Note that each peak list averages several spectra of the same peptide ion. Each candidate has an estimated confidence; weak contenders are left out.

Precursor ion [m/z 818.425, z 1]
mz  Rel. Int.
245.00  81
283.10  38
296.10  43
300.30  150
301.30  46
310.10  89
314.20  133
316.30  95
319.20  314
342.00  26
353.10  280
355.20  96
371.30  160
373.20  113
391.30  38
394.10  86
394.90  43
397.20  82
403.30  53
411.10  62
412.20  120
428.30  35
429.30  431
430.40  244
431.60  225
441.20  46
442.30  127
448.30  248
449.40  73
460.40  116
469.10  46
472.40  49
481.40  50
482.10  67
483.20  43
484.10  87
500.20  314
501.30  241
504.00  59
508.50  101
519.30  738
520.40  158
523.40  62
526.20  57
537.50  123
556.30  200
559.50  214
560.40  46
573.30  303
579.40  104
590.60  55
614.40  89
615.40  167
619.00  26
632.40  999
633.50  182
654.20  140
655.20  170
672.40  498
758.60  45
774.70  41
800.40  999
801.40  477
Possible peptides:
  SVIAEDGK [99%]
Modified residues: none | Source protein: Penicillin-binding protein 1B (mrcB, P02919) | Residues the ladder does not order: S1-V2
Peak identities: y6 = 632.40; parent-H2O = 800.40; y5 = 519.30; b7 = 672.40; y3 = 319.20; b5 = 500.20; y4 = 448.30; y6 isotope = 633.50; b6 = 615.40; b4 = 371.30; y5 isotope = 520.40; b3 = 300.30; y6-H2O = 614.40; y4 isotope = 449.40

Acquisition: The sample was prepared from Escherichia coli. The fragments were produced by CID. Fragment masses are of low resolution, good to about 0.5 m/z.